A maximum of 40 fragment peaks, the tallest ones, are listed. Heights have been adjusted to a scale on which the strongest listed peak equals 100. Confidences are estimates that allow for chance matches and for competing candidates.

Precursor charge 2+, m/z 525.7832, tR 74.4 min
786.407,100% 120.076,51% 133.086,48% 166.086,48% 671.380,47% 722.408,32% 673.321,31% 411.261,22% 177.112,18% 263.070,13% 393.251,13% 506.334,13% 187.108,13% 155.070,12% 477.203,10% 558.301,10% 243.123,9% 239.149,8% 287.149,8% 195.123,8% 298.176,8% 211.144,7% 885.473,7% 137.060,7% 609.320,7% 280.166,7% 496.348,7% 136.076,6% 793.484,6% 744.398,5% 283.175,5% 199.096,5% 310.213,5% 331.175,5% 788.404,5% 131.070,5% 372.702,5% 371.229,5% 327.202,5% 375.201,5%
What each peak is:
b7+ 786.407
y1+ 166.086
b6+ 671.380
b7-CH4SO+ 722.408
internal PVTIM(+15.99)D 673.321
b4+ 411.261
internal M(+15.99)D 263.070
b4-H2O+ 393.251
b5-H2O+ 506.334
internal TIM(+15.99)D 477.203
internal PVT 298.176
b2+ 211.144
b8+ 885.473
internal PVT-H2O 280.166
b3+ 310.213
Top candidate: IPVTIM(+15.99)DVF (95%)
Molecular formula: C49H79N9O14S; Explained intensity: 58%; Bond coverage: 6 of 8; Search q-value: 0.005; Protein match: Maspardin (SPG21, Q9NZD8); Protein positions: 217-225; Residues whose order the peaks leave open: I1-P2, I5-M6

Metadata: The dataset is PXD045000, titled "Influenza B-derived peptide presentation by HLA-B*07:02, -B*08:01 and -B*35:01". Taxonomy: Homo sapiens. Sample conditions: strain: C1R.B*35:01; material: B-lymphoblastoid cells; genotype: transfected with HLA-B*35:01; treatment: uninfected; extract: HLA class I peptides immunopurified with W6/32 antibody; fraction: pool 9. A protease was not used on the sample before the peptides were measured. Spectra from Q Exactive.